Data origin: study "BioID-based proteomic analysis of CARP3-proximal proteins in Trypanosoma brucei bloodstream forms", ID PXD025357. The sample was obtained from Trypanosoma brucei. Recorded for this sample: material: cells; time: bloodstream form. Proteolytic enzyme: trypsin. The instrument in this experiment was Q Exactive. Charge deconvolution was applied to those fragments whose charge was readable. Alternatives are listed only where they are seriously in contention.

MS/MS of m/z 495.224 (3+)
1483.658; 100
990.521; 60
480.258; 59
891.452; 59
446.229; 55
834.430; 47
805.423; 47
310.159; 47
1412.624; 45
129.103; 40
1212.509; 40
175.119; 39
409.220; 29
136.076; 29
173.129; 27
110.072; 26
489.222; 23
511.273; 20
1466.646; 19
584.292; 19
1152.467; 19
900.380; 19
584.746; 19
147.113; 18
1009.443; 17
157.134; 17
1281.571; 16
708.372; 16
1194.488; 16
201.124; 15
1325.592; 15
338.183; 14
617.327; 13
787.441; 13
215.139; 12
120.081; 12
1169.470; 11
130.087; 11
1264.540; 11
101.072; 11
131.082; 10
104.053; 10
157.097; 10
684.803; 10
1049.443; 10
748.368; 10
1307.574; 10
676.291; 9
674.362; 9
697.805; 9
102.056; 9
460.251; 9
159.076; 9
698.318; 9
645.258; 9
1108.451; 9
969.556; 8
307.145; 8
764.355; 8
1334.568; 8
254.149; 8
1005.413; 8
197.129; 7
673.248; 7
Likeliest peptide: ASIYAEINHGTNR + a calcium ion in place of two protons (+37.947 Da) (site open), high, 90%
Taxon: Trypanosoma brucei; Measured neutral mass: 1482.650 Da
Peak assignments: 110.072 (H immonium); 131.082 (a(2)); 136.076 (Y immonium); 159.076 (b(2)); 175.119 (y(1)); 254.149 (b(3)-18); 489.222 (parent-18^3); 584.292 (y(5)); 645.258 (a(6)); 673.248 (b(6)); 697.805 (y(12)-18^2); 900.380 (b(8)); 1049.443 (y(9)); 1194.488 (y(10)-18); 1212.509 (y(10)); 1307.574 (y(11)-18); 1325.592 (y(11)); 1412.624 (y(12)); 1483.658 (parent)